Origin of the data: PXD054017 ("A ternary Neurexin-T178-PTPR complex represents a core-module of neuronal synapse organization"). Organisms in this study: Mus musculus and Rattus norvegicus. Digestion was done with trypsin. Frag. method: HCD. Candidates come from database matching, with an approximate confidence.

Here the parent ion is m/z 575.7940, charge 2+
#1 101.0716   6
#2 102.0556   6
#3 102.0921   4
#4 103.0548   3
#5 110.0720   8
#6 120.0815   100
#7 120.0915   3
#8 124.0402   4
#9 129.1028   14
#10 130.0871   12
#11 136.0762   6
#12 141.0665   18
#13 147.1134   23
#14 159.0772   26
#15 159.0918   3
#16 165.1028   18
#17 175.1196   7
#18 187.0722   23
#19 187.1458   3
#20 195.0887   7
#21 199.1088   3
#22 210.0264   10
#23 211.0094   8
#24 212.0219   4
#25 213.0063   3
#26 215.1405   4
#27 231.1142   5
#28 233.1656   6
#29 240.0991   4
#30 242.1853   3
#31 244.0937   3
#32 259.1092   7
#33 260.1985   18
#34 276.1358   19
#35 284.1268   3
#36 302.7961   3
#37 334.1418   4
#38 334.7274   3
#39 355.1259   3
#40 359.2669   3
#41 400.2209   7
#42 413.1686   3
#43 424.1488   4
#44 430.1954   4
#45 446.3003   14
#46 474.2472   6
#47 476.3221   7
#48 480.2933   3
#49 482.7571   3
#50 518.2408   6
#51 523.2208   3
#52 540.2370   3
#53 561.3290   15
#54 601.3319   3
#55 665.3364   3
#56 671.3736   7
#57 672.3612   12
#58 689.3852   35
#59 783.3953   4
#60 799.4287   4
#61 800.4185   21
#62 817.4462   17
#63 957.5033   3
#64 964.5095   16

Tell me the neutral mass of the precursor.
1149.573 Da, found by subtracting 1.00728 from the m/z and multiplying the difference by 2.

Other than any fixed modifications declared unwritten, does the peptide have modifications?
No reportable modification.

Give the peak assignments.
147.1134 -> y1, 260.1985 -> y2, 359.2669 -> y3, 446.3003 -> y4, 561.3290 -> y5, 689.3852 -> y6, 817.4462 -> y7, 964.5095 -> y8, 482.7571 -> y8^2+, 187.0722 -> b2, 334.1418 -> b3, 129.1028 -> y1-18, 130.0871 -> y1-17, 242.1853 -> y2-18, 671.3736 -> y6-18, 672.3612 -> y6-17, 799.4287 -> y7-18, 800.4185 -> y7-17, 400.2209 -> y7-18^2+, 474.2472 -> y8-17^2+, 159.0772 -> a2, 244.0937 -> int. QD, 276.1358 -> int. FQ, 430.1954 -> int. QDSV, 101.0716 -> imm(Q), 102.0556 -> imm(E), 120.0815 -> imm(F)

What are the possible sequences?
  GEFQQDSVLK - confident, 99%

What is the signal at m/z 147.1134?
That's y1 at m/z 147.1134, in other words the last residue (K), charge 1+.

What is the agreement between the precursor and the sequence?
Theoretical m/z = 575.7906, thus error = +5.9 ppm.

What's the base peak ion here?
The peak at m/z 120.0815 is assigned to imm(F), which represents the immonium ion of phenylalanine.

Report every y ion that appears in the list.
y1, y2, y3, y4, y5, y6, y7 and y8.